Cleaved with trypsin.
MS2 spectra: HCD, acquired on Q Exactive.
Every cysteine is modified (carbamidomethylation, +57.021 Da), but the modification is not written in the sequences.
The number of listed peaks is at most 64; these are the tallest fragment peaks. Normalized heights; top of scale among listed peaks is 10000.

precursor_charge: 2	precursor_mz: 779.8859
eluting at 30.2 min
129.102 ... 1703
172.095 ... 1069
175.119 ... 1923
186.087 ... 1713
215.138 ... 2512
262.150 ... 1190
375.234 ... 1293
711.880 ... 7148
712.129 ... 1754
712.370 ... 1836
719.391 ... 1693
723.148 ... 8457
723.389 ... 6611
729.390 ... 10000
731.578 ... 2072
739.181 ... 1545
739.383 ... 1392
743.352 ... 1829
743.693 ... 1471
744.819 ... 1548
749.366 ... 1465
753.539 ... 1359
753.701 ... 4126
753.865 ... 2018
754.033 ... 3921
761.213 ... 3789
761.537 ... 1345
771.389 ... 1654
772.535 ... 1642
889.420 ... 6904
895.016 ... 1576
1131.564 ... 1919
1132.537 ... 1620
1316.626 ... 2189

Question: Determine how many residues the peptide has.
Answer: Peptide length = 12 residues.

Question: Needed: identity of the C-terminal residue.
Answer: Arginine (R)

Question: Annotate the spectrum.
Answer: 175.119 (y1), 262.150 (y2), 375.234 (y3), 729.390 (y6), 889.420 (y7), 1131.564 (y8), 1316.626 (y10), 712.370 (y6-NH3), 215.138 (a2)

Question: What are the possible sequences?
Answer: EIGQK(gg)CPQELSR (firm, 99%)

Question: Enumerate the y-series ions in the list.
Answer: y1, y2, y3, y6, y7, y8 and y10.